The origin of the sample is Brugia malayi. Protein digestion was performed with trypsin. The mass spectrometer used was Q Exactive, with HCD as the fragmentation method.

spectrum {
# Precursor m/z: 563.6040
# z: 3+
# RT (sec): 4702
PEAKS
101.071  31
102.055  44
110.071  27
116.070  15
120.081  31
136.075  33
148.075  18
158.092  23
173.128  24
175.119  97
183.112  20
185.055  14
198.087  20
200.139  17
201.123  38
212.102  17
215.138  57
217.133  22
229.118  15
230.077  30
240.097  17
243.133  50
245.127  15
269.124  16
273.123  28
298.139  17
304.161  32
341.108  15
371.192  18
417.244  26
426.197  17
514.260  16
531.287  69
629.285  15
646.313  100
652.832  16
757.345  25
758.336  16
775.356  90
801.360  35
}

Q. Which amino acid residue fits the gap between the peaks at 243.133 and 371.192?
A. Gap: 128.059 | Match: glutamine (Q) | Residue mass: 128.059

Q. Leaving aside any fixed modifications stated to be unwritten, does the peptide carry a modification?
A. Negative.

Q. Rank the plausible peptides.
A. LEQSLDDLEDNLER
ID confidence: 99%

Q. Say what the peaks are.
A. 101.071 [imm. Q] | 102.055 [imm. E] | 158.092 [y1-NH3] | 173.128 [int. SL-CO] | 175.119 [y1] | 183.112 [int. SL-H2O] | 201.123 [int. SL] | 215.138 [a2] | 229.118 [int. LD] | 230.077 [int. DN] | 243.133 [b2] | 304.161 [y2] | 371.192 [b3] | 417.244 [y3] | 514.260 [y4-NH3] | 531.287 [y4] | 629.285 [y5-NH3] | 646.313 [y5] | 757.345 [y6-H2O] | 758.336 [y6-NH3] | 775.356 [y6] | 801.360 [b7]

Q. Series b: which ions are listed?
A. b2, b3 and b7.